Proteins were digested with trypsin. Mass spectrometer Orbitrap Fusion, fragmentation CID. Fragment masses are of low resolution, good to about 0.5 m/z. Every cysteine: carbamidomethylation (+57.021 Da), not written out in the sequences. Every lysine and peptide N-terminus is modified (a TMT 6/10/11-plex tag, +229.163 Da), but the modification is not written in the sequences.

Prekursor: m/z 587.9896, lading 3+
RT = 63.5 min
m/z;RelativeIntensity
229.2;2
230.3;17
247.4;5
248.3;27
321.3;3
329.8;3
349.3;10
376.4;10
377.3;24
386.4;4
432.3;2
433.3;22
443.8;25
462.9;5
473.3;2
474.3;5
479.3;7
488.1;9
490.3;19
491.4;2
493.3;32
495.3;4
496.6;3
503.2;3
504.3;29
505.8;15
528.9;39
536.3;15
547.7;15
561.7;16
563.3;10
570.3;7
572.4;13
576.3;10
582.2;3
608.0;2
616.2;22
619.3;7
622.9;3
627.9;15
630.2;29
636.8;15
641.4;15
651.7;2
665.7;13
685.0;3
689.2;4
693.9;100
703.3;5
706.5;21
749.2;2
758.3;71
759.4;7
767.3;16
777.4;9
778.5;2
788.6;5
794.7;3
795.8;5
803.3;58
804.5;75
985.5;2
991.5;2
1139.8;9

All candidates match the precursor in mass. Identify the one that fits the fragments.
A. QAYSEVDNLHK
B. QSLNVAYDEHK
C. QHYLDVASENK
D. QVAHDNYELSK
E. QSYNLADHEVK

C (QHYLDVASENK).

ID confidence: confident, 99%
Explained peaks: b10(2+) at 693.9, b7(2+) at 528.9, b6(2+) at 493.3, a3 at 630.2, b2(2+) at 248.3, b5(2+) at 443.8, y4 at 706.5, y2 at 490.3, b9-H2O(2+) at 627.9, b9(2+) at 636.8, b3-NH3 at 641.4, b8(2+) at 572.4, y1 at 376.4, b8-H2O(2+) at 563.3, y5 at 777.4, y3 at 619.3, b4(2+) at 386.4, b2 at 495.3, prec-H2O(3+) at 582.2, b3(2+) at 329.8, y7(2+) at 496.6, y2 13C at 491.4, b6 at 985.5, y7 at 991.5, y5 13C at 778.5, y2-NH3 at 473.3